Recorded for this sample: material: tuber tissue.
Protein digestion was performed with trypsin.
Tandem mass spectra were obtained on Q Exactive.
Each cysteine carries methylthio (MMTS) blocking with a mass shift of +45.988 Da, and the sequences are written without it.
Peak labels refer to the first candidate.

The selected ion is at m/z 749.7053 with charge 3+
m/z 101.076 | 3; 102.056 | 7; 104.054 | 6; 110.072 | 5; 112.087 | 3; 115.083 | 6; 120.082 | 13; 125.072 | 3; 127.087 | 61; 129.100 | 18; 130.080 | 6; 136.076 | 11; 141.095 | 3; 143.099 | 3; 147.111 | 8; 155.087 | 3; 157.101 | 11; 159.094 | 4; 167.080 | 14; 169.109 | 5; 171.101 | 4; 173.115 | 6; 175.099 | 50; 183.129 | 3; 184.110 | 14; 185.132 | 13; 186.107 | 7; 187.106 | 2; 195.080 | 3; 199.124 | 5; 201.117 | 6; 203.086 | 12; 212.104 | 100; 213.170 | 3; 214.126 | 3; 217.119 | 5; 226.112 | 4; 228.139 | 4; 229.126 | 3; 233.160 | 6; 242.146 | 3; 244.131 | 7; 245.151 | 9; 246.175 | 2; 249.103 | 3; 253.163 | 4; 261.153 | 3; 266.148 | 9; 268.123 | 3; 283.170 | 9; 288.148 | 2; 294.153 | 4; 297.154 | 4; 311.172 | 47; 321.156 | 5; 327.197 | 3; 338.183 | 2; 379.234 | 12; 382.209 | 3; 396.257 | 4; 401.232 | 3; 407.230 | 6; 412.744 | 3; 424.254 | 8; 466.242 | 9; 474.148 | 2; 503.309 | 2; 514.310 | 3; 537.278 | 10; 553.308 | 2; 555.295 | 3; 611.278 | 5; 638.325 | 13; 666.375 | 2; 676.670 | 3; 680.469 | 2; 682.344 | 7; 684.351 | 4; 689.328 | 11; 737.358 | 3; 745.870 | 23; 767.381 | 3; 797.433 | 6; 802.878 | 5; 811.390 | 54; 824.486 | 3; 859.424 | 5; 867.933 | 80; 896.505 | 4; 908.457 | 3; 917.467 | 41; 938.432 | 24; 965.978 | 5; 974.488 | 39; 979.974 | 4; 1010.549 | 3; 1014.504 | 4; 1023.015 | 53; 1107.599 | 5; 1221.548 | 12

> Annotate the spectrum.
| m/z | ion |
|---|---|
| 102.06 | imm E |
| 104.05 | imm M |
| 112.09 | imm R-NH3 |
| 136.08 | imm Y |
| 184.11 | int PN-CO |
| 203.09 | b2+ |
| 212.10 | int PN |
| 311.17 | int PNV |
| 321.16 | y2-NH3+ |
| 338.18 | y2+ |
| 401.23 | int MLR |
| 424.25 | int PNVL |
| 466.24 | y4+ |
| 537.28 | y5+ |
| 553.31 | b10-H2O++ |
| 555.30 | int PNVLM |
| 611.28 | y12++ |
| 638.33 | y6+ |
| 682.34 | y19+++ |
| 689.33 | y13++ |
| 737.36 | y14-NH3++ |
| 745.87 | y14++ |
| 802.88 | y15-NH3++ |
| 811.39 | y15++ |
| 859.42 | y16-NH3++ |
| 867.93 | y16++ |
| 908.46 | y17-H2O++ |
| 917.47 | y17++ |
| 938.43 | y9+ |
| 965.98 | y18-NH3++ |
| 974.49 | y18++ |
| 1014.50 | y19-NH3++ |
| 1023.02 | y19++ |
| 1221.55 | y12+ |

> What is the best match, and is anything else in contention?
AMPNVLMLRPADGNETAGAYR, probability 99%